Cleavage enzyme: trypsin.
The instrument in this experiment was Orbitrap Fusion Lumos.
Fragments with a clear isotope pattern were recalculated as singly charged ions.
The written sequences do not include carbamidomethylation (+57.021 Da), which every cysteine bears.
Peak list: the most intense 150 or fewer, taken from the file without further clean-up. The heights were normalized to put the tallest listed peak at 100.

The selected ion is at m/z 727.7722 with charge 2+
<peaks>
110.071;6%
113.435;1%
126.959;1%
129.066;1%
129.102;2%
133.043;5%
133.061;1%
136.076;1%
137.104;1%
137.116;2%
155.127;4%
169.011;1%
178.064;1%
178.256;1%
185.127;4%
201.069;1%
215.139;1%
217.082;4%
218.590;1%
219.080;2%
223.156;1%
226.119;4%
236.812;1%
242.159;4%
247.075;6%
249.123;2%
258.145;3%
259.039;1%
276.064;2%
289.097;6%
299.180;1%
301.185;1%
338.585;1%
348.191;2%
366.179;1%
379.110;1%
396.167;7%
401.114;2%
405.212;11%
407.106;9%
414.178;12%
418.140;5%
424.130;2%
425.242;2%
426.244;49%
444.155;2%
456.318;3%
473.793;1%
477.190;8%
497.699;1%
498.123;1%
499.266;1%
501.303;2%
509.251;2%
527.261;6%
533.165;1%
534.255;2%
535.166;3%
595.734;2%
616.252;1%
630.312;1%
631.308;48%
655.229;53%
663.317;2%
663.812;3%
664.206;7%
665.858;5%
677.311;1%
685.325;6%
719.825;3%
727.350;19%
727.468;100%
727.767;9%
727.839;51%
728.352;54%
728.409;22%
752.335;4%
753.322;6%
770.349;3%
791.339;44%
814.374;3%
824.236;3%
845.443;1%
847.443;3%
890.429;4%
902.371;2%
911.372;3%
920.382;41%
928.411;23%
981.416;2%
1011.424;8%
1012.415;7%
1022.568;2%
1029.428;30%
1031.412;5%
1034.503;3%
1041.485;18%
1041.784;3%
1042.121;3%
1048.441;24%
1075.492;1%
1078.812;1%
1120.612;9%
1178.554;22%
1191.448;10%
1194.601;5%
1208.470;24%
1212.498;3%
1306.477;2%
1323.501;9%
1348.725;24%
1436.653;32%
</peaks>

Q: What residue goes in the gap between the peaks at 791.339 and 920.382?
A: Difference 129.043, in line with glutamate (E) (residue mass 129.043).

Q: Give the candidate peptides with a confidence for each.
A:
1. MDCQECPEGYR(+10.01): 0.99

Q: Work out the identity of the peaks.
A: 185.127 (y1), 348.191 (y2), 405.212 (y3), 534.255 (y4), 631.308 (y5), 791.339 (y6), 920.382 (y7), 1048.441 (y8), 1208.470 (y9), 1323.501 (y10), 247.075 (b2), 407.106 (b3), 535.166 (b4), 664.206 (b5), 824.236 (b6), 902.371 (y7-H2O), 1031.412 (y8-NH3), 1191.448 (y9-NH3), 595.734 (y9-H2O²⁺), 1306.477 (y10-NH3), 219.080 (a2), 379.110 (a3), 727.767 (precursor²⁺), 418.140 (internal CQE), 444.155 (internal CPEG), 533.165 (internal DCQE), 133.043 (imm. C(cam)), 136.076 (imm. Y)